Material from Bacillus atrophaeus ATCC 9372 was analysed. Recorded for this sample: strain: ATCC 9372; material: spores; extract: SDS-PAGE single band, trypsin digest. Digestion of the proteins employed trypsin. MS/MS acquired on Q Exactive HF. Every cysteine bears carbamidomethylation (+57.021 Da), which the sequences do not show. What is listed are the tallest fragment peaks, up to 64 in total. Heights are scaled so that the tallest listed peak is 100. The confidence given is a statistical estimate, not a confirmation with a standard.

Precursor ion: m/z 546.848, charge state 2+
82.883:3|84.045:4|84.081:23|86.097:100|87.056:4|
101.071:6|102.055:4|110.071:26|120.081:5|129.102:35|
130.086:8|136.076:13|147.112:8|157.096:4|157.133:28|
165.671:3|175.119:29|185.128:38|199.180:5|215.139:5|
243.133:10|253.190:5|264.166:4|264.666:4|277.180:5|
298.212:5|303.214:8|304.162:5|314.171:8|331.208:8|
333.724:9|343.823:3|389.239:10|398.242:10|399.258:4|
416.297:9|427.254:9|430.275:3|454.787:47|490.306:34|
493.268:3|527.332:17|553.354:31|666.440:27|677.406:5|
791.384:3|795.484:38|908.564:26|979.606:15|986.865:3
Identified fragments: 84.05 imm(E-H2O); 84.08 imm(K-NH3); 86.10 imm(L/I); 102.06 imm(E); 110.07 imm(H); 157.13 a2; 175.12 y1; 185.13 b2; 215.14 internal-IE-CO; 243.13 internal-IE; 277.18 y4++; 298.21 b3; 303.21 y2; 314.17 internal-AIE; 333.72 y5++; 389.24 y6-H2O++; 398.24 y6++; 399.26 a4; 416.30 y3; 427.25 b4; 454.79 y7++; 490.31 y8++; 553.35 y4; 666.44 y5; 795.48 y6; 908.56 y7; 979.61 y8
Candidate peptides:
1) IAIELHLKR - 0.99
Mods: none
Molecular formula: C50H89N15O12
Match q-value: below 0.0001
Protein: Lysine--tRNA ligase (lysS, A0ABN3ZEX4)
Protein positions: 234-242
Taxon: Bacillus atrophaeus
Measured neutral mass: 1091.681 Da
Residues whose order the peaks leave open: none